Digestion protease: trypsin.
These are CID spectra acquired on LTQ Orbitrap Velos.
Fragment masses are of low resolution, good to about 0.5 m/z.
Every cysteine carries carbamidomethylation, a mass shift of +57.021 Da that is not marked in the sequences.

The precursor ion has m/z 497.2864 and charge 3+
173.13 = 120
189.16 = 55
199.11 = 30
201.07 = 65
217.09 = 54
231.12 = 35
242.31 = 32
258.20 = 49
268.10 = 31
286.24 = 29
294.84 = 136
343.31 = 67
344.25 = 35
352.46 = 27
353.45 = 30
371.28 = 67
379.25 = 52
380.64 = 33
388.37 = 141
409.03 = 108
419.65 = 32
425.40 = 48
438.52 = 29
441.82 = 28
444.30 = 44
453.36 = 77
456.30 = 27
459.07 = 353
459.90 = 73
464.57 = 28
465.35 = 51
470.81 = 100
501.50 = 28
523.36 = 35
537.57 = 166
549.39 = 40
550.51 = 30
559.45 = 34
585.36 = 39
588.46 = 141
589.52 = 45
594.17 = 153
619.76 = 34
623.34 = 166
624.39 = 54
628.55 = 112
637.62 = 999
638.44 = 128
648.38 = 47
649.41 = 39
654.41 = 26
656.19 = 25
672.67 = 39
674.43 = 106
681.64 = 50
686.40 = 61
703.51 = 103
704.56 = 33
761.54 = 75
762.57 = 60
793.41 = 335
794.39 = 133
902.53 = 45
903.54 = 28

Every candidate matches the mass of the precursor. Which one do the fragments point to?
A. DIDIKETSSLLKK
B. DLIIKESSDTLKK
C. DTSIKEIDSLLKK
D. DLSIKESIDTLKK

Pick C, DTSIKEIDSLLKK. Looking at matched b and y ions, we get 9 for A, 3 for B, 14 for C and 5 for D.

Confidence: 99%
Assigned peaks: 189.16 a(2); 199.11 b(2)-H2O; 217.09 b(2); 294.84 y(5) 2+; 352.46 y(6) 2+; 388.37 y(3); 409.03 y(7) 2+; 459.07 y(12) 3+; 501.50 y(4); 537.57 y(9) 2+; 588.46 y(5); 589.52 y(5) isotope; 594.17 y(10) 2+; 628.55 y(11)-H2O 2+; 637.62 y(11) 2+; 674.43 b(6); 703.51 y(6); 704.56 y(6) isotope; 902.53 b(8); 903.54 b(8) isotope